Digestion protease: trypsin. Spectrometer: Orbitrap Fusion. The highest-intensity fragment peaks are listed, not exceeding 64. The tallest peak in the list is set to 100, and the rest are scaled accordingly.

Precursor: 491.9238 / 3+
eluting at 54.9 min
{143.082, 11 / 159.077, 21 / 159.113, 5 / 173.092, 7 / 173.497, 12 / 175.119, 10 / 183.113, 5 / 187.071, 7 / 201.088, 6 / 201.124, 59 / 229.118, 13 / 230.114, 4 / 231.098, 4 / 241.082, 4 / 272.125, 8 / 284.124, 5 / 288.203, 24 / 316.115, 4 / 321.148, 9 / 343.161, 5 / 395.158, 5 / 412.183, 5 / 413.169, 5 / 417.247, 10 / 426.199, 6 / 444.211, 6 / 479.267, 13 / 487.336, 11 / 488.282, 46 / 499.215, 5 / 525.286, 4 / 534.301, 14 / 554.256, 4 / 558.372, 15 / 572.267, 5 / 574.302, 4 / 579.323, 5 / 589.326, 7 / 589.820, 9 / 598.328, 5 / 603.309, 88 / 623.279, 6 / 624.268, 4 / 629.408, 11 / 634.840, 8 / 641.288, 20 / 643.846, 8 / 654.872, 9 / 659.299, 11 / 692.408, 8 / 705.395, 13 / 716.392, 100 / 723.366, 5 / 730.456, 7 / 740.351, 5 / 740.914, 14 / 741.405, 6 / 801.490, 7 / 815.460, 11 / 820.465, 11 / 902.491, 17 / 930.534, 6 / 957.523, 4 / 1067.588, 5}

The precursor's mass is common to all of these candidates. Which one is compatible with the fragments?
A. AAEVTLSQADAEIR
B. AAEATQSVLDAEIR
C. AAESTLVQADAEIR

B, i.e. AAEATQSVLDAEIR.

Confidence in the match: almost certain
Marked peaks: 143.082 b2, 159.077 int. DA-CO, 173.092 int. AT, 175.119 y1, 187.071 int. DA, 201.088 int. AE, 201.124 int. LD-CO, 229.118 int. LD, 230.114 int. TQ, 272.125 b3, 288.203 y2, 316.115 int. DAE, 343.161 b4, 417.247 y3, 426.199 b5-H2O, 444.211 b5, 488.282 y4, 554.256 b6-H2O, 572.267 b6, 603.309 y5, 641.288 b7-H2O, 659.299 b7, 716.392 y6, 740.351 b8-H2O, 815.460 y7, 902.491 y8